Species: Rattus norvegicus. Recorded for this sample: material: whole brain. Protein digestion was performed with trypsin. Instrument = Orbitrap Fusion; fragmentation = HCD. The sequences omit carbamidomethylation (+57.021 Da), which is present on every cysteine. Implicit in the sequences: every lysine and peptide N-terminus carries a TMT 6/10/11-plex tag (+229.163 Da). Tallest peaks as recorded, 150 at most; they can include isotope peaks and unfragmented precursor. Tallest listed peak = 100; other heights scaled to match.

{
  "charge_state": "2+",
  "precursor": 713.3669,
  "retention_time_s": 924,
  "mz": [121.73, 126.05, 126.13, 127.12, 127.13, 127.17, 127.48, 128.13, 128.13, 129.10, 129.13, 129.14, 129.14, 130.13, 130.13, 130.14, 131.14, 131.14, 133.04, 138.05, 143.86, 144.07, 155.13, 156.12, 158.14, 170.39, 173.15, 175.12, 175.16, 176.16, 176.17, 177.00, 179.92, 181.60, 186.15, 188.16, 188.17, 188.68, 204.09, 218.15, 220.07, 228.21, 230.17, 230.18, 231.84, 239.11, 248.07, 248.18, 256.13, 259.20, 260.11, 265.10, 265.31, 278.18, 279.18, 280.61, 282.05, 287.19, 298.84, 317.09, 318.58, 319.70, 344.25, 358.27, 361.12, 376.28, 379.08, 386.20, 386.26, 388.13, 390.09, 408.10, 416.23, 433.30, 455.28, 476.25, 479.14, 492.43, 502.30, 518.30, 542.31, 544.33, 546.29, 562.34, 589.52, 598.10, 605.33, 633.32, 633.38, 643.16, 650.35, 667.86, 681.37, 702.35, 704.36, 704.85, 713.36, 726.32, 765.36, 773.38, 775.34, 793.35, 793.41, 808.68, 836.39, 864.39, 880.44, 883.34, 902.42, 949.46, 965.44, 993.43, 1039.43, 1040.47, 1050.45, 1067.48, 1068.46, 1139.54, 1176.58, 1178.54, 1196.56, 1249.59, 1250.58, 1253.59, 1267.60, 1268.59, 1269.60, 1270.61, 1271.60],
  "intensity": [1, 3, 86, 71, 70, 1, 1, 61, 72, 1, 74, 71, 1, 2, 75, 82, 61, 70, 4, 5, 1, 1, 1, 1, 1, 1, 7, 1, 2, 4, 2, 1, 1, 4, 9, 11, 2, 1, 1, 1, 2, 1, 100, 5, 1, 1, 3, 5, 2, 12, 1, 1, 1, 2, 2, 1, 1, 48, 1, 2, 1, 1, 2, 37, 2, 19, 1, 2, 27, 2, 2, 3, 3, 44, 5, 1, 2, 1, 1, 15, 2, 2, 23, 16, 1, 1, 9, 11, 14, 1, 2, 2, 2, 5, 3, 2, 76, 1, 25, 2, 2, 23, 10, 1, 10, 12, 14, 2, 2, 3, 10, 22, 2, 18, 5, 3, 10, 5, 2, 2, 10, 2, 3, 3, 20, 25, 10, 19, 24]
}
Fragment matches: [(126.13, "reporter ion"), (127.12, "reporter ion"), (127.13, "reporter ion"), (128.13, "reporter ion"), (128.13, "reporter ion"), (129.13, "reporter ion"), (129.14, "reporter ion"), (129.14, "reporter ion"), (130.13, "reporter ion"), (130.13, "reporter ion"), (130.14, "reporter ion"), (131.14, "reporter ion"), (131.14, "reporter ion"), (133.04, "C(cam) immonium"), (220.07, "int. CS-CO"), (230.17, "cleaved tag"), (248.07, "int. CS"), (259.20, "a1"), (260.11, "int. VC"), (287.19, "b1"), (358.27, "a2"), (361.12, "int. CAE"), (376.28, "y1"), (386.26, "b2"), (390.09, "int. CSC-H2O"), (408.10, "int. CSC"), (433.30, "y2"), (479.14, "int. CSCA"), (518.30, "a3"), (544.33, "y3-H2O"), (546.29, "b3"), (562.34, "y3"), (605.33, "a4"), (633.32, "b4"), (633.38, "y4"), (704.36, "prec-H2O++"), (704.85, "prec-NH3++"), (713.36, "prec++"), (765.36, "a5"), (775.34, "b5-H2O"), (793.35, "b5"), (793.41, "y5"), (836.39, "a6"), (864.39, "b6"), (880.44, "y6"), (965.44, "a7"), (993.43, "b7"), (1040.47, "y7"), (1050.45, "b8"), (1139.54, "y8")]
Proposed peptide: GVCSCAEGK, probability 0.99
PTMs: only the fixed ones
Molecular formula: C52[13C]8H102N14[15N]2O19S2
Matched intensity: 84%
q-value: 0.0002
Order not fixed by the main ion series: none